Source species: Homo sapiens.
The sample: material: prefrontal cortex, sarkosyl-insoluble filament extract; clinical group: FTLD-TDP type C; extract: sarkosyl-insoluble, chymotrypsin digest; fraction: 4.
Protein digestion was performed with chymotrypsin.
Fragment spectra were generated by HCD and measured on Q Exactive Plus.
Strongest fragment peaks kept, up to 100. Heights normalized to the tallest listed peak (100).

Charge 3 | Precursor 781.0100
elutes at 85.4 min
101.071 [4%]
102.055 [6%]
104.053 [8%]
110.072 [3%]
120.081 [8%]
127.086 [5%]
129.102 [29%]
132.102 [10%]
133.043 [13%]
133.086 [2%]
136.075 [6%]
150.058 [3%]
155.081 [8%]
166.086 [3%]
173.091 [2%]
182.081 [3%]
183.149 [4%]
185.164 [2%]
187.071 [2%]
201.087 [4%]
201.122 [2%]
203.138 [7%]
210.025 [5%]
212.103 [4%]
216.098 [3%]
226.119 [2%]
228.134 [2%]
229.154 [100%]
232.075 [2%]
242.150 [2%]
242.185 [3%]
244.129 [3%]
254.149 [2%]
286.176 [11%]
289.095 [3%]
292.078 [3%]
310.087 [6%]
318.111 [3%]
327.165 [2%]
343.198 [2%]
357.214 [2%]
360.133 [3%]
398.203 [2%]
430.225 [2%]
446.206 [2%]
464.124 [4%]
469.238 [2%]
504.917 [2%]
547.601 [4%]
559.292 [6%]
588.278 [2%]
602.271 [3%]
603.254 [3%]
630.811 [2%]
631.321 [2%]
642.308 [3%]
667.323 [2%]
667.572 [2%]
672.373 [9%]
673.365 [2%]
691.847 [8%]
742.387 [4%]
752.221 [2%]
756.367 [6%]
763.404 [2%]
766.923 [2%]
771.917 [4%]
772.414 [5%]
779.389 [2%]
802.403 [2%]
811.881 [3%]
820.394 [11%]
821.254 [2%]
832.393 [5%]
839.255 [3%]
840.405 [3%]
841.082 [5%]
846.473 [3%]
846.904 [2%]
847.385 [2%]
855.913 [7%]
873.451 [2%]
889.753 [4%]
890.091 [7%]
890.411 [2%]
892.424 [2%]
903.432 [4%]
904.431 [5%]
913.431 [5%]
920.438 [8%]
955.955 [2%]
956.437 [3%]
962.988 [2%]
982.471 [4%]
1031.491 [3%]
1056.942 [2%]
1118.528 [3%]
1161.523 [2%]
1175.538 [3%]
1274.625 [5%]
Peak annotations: y1 +L (132.102), y2 +P (229.154), y3 +G (286.176), y4 +G (343.198), y5 +S (430.225), y7 +GD (602.271), b2 +IK (242.185), b3 +D (357.214), b5 +AM (559.292), b6 +I (672.373), b7 +C[+57.0215] (832.393), b8 +A (903.432), b10 +GA (1031.491), b11 +S (1118.528), b12 +G (1175.538), b12^2+ (588.278), b13 +V (1274.625), b22^2+ (1056.942), internal GGP (212.103), internal GAS (216.098), internal SGV-18 (226.119), internal SGV (244.129), internal C[+57.0215]AG (289.095), internal DAM (318.111), internal C[+57.0215]AGA (360.133), internal KDAM (446.206), internal C[+57.0215]MGD (464.124), Imm-M (104.053), Imm-C(cam) (133.043)
Possible sequences:
  IKDAMIC[+57.0215]AGASGVSSC[+57.0215]MGDSGGPL (0.99)
Modifications: carbamidomethylation on C7 and carbamidomethylation on C16; Mass error: -5.8 ppm; Bonds covered: 16 of 23; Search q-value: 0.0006; Protein: Chymotrypsinogen A (P00766); Protein positions: 176-199; Peptide ends: one end was not made by the enzyme; Order not fixed by the main ion series: I1-K2, A4-M5, G9-A10, S14-M17, G18-D19